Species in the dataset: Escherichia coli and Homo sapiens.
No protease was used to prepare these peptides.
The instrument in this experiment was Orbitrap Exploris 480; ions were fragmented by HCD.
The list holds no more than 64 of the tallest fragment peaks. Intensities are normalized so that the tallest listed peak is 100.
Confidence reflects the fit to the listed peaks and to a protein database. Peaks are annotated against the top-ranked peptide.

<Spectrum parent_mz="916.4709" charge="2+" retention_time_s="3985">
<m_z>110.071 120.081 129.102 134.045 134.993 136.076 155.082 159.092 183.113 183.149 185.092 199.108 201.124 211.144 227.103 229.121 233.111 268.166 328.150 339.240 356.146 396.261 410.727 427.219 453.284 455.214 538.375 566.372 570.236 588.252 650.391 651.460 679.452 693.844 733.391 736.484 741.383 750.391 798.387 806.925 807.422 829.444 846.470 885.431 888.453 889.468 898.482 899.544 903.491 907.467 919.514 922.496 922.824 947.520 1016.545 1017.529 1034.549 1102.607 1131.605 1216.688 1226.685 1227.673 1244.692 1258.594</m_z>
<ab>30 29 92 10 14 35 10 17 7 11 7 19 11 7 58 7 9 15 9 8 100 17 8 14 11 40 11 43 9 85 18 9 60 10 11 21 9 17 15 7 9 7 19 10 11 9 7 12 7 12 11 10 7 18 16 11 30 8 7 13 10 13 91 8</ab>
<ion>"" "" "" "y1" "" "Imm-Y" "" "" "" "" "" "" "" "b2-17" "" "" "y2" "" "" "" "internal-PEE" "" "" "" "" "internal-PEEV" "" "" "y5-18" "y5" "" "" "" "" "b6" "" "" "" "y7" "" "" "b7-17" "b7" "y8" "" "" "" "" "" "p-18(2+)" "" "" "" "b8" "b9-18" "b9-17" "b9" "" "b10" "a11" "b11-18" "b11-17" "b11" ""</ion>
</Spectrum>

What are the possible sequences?
KVLDNYLTSPLPEEVD (confidence 0.99)